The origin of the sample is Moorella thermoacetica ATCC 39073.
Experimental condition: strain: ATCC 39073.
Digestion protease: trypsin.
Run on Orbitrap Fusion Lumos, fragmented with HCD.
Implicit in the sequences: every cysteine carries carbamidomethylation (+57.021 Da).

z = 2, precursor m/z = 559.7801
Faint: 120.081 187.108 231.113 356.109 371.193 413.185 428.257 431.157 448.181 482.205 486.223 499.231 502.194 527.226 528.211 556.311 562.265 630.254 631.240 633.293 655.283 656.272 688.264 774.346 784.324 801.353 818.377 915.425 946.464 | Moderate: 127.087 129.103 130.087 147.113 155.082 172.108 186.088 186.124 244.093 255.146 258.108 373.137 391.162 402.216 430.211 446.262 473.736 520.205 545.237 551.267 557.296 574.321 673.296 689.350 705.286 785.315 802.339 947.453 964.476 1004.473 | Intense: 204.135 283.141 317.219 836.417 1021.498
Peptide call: PGQFDQEIGK
Assignment confidence: secure
Modified residues: none | Elemental formula: C49H75N13O17 | Calculated monoisotopic mass: 1117.5404 Da | Explained intensity: 89% | Bond coverage: 9 of 9 | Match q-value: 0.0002 | From protein: Copper amine oxidase-like protein (Moth_2343, Q2RG10) | Protein positions: 334-343 | Neutral mass: 1117.546 Da | Peptide ends: one end was not made by the enzyme | Order not fixed by the main ion series: none
Peak labels:
147.113: y1 +K
204.135: y2 +G
317.219: y3 +I
446.262: y4 +E
574.321: y5 +Q
689.350: y6 +D
836.417: y7 +F
964.476: y8 +Q
1021.498: y9 +G
155.082: b2 +PG
283.141: b3 +Q
430.211: b4 +F
545.237: b5 +D
673.296: b6 +Q
802.339: b7 +E
915.425: b8 +I
129.103: y1-H2O
130.087: y1-NH3
186.124: y2-H2O
187.108: y2-NH3
556.311: y5-H2O
557.296: y5-NH3
946.464: y8-H2O
947.453: y8-NH3
473.736: y8-H2O(2+)
1004.473: y9-NH3
413.185: b4-NH3
527.226: b5-H2O
528.211: b5-NH3
655.283: b6-H2O
656.272: b6-NH3
784.324: b7-H2O
785.315: b7-NH3
127.087: a2
255.146: a3
402.216: a4
774.346: a7
551.267: precursor-NH3(2+)
186.088: int GQ
244.093: int DQ
258.108: int QE
371.193: int QEI
373.137: int DQE
391.162: int QFD
448.181: int GQFD
486.223: int DQEI
520.205: int FDQE
120.081: imm. F